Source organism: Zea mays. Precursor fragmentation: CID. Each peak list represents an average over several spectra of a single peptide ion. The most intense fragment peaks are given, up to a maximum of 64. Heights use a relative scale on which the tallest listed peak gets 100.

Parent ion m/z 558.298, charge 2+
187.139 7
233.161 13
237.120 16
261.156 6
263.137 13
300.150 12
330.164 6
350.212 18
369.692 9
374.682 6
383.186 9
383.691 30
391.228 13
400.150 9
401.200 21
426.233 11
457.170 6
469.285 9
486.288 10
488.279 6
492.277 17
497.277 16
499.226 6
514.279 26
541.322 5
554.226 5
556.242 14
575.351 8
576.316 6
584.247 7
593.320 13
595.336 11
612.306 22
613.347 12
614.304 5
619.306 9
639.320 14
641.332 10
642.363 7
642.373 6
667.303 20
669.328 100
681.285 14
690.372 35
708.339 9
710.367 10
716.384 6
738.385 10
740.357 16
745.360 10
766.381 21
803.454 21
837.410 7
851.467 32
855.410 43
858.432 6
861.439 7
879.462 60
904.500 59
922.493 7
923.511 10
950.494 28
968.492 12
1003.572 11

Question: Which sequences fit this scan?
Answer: {"LVHFDGPLAF": "high, 99%"}

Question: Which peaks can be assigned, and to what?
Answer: 237.120: y_2, 350.212: b_3, 374.682: b_7-H2O^2, 383.186: internal-DGPL, 383.691: b_7^2, 400.150: internal-HFD, 457.170: internal-HFDG, 469.285: a_4, 497.277: b_4, 499.226: internal-VHFD, 612.306: b_5, 619.306: y_6, 641.332: a_6, 669.328: b_6, 738.385: a_7, 766.381: b_7, 851.467: a_8, 861.439: b_8-H2O, 879.462: b_8, 922.493: a_9, 950.494: b_9

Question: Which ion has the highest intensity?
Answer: m/z 669.328 is identified as b_6, representing the first 6 residues (LVHFDG), charge 1+.

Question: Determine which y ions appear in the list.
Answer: y2 and y6.

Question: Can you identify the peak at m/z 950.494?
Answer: You are looking at b_9 at m/z 950.494, which corresponds to the first 9 residues (LVHFDGPLA), charge 1+.

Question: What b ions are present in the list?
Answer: b3, b4, b5, b6, b7, b8 and b9.